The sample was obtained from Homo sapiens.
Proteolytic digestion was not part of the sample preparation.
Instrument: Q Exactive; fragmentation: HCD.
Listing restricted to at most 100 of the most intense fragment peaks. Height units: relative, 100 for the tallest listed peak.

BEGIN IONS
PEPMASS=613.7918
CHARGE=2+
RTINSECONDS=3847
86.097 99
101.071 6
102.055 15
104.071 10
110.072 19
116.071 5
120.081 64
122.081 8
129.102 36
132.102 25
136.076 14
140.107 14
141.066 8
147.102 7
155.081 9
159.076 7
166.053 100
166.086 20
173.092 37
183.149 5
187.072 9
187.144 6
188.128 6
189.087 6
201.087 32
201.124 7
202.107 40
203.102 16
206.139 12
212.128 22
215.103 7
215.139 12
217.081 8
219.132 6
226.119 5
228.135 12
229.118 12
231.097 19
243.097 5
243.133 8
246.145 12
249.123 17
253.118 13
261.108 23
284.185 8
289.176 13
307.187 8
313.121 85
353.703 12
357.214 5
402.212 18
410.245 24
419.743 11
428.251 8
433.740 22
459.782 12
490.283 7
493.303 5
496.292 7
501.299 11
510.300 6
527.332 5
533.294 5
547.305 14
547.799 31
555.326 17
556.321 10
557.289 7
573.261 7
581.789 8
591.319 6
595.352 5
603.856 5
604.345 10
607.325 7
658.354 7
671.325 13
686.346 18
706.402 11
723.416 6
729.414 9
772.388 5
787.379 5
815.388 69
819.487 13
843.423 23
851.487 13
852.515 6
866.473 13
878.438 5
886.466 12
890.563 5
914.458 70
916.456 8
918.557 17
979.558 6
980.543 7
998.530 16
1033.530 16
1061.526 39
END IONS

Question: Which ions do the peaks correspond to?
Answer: y1 = 166.053 | imm(L/I) = 86.097 | y2 = 313.121 | b8 = 914.458 | b7 = 815.388 | imm(F) = 120.081 | b9 = 1061.526 | b6 = 686.346 | y2-CH4SO = 249.123 | a9 = 1033.530 | imm(E) = 102.055 | a8 = 886.466 | precursor-CH4SO++ = 581.789 | b2 = 217.081 | b5 = 573.261 | a6 = 658.354 | a2 = 189.087

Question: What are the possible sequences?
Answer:
1. SEREAIEVFM[Oxidation] (secure)

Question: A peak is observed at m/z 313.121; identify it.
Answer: The annotation at m/z 313.121 is y2, which stands for the last 2 residues (FM), charge 1+.

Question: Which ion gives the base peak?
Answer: Ion: y1. m/z: 166.053. Corresponds to the last residue (M), charge 1+.

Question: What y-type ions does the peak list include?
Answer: y1 and y2.